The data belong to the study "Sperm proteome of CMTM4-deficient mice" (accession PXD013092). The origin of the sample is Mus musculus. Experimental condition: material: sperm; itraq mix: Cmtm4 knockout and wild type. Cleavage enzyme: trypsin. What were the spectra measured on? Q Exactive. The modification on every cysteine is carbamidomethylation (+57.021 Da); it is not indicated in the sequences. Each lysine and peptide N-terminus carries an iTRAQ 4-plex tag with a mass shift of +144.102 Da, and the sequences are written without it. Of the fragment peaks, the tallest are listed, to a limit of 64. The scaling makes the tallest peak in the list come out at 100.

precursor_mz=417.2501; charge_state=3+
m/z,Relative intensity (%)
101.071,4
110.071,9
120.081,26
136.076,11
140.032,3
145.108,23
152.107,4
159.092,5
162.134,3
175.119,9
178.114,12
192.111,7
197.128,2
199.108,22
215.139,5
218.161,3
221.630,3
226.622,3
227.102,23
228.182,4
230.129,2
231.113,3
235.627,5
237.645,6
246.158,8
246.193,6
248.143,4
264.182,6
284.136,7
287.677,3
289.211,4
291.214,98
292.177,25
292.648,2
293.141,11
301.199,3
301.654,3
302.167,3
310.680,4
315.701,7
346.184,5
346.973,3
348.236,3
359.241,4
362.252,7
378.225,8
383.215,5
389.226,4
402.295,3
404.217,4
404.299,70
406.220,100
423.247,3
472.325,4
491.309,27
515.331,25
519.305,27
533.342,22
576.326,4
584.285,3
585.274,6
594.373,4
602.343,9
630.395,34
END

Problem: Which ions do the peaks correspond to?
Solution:
120.081  immonium F
145.108  tag ion
197.128  int(IT-H2O)
199.108  int(TP)
215.139  int(IT)
227.102  int(PE)
264.182  a(1)
291.214  y(1)
292.177  b(1)
315.701  y(4)++
378.225  a(2)
404.299  y(2)
406.220  b(2)
491.309  a(3)
515.331  y(3)-H2O
519.305  b(3)
533.342  y(3)
602.343  b(4)-H2O
630.395  y(4)

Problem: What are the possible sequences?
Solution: FNITPEIK
Certainty: 0.99
Not ruled out: n/a

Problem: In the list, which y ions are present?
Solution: y1, y2, y3 and y4.